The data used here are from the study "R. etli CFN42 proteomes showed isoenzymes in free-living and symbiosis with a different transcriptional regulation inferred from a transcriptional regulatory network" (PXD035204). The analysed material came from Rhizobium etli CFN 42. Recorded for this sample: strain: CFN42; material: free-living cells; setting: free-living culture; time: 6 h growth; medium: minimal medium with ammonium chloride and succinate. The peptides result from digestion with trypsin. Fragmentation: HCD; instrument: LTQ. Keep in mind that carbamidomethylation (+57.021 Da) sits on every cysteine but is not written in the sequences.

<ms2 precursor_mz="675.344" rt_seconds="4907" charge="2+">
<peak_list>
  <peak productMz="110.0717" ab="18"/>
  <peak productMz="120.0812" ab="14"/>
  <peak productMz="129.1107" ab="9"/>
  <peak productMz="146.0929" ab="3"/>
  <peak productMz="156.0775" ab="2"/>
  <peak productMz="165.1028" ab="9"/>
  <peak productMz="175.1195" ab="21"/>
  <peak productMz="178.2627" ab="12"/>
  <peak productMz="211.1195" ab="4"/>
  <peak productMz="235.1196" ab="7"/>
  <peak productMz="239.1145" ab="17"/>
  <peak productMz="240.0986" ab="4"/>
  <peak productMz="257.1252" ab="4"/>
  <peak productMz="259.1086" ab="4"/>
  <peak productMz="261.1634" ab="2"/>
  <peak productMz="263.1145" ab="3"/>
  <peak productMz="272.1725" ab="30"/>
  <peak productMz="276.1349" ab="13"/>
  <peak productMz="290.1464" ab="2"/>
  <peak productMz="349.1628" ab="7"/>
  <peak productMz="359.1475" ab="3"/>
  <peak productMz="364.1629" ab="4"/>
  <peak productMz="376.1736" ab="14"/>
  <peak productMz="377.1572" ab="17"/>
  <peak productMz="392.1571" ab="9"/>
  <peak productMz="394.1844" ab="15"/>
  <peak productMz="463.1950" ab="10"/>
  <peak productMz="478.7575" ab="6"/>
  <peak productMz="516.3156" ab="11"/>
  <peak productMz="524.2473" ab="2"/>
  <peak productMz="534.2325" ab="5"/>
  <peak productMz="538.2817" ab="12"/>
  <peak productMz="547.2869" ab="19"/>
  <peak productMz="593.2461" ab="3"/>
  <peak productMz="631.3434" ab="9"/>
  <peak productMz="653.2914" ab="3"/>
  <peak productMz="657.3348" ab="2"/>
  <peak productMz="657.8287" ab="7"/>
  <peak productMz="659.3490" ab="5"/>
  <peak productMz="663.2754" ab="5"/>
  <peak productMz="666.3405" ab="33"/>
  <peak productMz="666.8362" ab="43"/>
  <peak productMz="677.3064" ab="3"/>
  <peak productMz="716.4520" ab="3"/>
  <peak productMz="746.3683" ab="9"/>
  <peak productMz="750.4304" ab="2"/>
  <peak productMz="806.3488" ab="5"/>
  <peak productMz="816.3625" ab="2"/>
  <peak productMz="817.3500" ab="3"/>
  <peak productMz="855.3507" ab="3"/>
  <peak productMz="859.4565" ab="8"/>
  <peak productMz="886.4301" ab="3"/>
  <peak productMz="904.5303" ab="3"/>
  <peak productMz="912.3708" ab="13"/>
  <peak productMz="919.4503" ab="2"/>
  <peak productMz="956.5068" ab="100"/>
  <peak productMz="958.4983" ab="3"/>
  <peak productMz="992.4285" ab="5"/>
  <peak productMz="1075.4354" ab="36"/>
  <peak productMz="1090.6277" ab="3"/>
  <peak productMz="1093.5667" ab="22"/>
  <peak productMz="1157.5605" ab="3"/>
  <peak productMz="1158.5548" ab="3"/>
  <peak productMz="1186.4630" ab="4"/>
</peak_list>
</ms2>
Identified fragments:
- y1, 175.1195
- y2, 290.1464
- y4, 516.3156
- y5, 631.3434
- y6, 746.3683
- y7, 859.4565
- y8, 956.5068
- y8^2, 478.7575
- y9, 1093.5667
- y9^2, 547.2869
- b2, 257.1252
- b3, 394.1844
- y9-H2O^2, 538.2817
- b2-H2O, 239.1145
- b2-NH3, 240.0986
- b3-H2O, 376.1736
- b3-NH3, 377.1572
- b7-H2O, 816.3625
- b7-NH3, 817.3500
- b10-H2O, 1157.5605
- b10-NH3, 1158.5548
- parent-H2O^2, 666.3405
- parent-NH3^2, 666.8362
- internal-HP, 235.1196
- H immonium, 110.0717
Leading candidate: QQHPIDDILDR (very strong)
PTMs: none; Calculated mass: 1348.6735 Da; Cleavages seen: 8 of 10; Protein match: Glutamate synthase [NADPH] large chain (gltB, Q2K4B4); Taxon: Rhizobium etli; Neutral mass: 1348.673 Da; Residues whose order the peaks leave open: none